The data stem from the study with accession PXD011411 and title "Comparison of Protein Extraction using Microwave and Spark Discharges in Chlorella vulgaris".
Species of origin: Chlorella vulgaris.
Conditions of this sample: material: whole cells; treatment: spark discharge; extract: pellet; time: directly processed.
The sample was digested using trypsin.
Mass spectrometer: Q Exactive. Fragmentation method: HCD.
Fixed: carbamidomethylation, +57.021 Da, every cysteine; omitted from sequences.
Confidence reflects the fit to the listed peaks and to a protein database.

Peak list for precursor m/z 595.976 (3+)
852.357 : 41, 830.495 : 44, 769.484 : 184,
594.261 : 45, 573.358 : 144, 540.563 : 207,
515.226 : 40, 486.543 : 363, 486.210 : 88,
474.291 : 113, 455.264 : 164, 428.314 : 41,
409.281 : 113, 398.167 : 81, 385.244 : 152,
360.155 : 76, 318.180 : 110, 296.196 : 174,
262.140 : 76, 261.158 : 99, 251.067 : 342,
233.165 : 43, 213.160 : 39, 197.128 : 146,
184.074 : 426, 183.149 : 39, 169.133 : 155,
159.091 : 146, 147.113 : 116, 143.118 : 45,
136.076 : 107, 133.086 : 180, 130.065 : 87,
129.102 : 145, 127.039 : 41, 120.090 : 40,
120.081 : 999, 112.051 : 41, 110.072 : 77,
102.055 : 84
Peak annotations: 147.113 y1 +K; 262.140 y2 +D; 474.291 y4 +LV; 573.358 y5 +V; 769.484 y7 +PV; 385.244 y7++; 129.102 y1-H2O; 852.357 b7-H2O; 296.196 int. PVV; 409.281 int. PVVL; 102.055 imm. E; 120.081 imm. F
Top candidate: M[Oxidation]PTFFETFPVVLVDK 0.90
Molecular formula: C86H128N16O23S | Theoretical neutral mass: 1784.9059 Da | Matched intensity: 41% | Bonds covered: 5 of 14 | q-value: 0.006